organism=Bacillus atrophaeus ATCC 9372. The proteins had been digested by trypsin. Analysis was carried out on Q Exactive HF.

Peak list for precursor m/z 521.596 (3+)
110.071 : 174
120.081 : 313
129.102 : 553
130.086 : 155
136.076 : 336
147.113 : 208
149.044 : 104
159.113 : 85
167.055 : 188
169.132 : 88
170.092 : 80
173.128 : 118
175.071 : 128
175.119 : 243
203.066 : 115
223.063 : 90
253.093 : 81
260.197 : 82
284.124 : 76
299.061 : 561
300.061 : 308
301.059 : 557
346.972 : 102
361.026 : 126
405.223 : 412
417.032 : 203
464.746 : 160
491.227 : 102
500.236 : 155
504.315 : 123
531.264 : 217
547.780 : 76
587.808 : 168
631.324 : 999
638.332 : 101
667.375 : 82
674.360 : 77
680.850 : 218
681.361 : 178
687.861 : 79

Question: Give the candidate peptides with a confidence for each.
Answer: DSVSLHDARFPYR
Certainty: 99%

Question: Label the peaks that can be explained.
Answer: 175.119 [y1 +R], 405.223 [y6^2], 531.264 [y8^2 +HD], 587.808 [y9^2 +L], 631.324 [y10^2 +S], 680.850 [y11^2 +V], 203.066 [b2 +DS], 284.124 [b3-H2O], 175.071 [a2], 253.093 [internal-HD], 110.071 [H immonium], 120.081 [F immonium], 136.076 [Y immonium]